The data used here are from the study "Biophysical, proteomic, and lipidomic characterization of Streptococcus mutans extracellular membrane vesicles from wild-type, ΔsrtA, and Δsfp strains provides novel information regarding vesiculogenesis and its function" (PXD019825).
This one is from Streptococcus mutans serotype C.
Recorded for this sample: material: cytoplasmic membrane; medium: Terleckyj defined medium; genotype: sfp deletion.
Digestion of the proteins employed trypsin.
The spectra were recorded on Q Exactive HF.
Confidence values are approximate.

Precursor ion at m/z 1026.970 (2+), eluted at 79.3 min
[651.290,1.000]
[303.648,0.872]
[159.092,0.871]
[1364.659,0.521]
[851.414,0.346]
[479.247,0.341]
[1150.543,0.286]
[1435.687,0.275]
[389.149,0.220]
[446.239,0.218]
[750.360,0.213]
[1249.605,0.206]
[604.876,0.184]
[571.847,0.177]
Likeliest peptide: SDWTQADVDALTVGDSSTGK [90%]
Theoretical neutral mass: 2051.9284 Da
Intensity explained: 75%
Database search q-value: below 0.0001
Protein match: MFS transporter (IGS65_006205, A0AAX1K0G0)
Taxon: Streptococcus mutans
Order not shown by the fragments: S1-W3, T4-Q5, D9-L11, G14-D15, S16-K20
Identified fragments:
159.092  W immonium
389.149  b3
479.247  y5
651.290  y7
750.360  y8
851.414  y9
1150.543  y12
1249.605  y13
1364.659  y14
1435.687  y15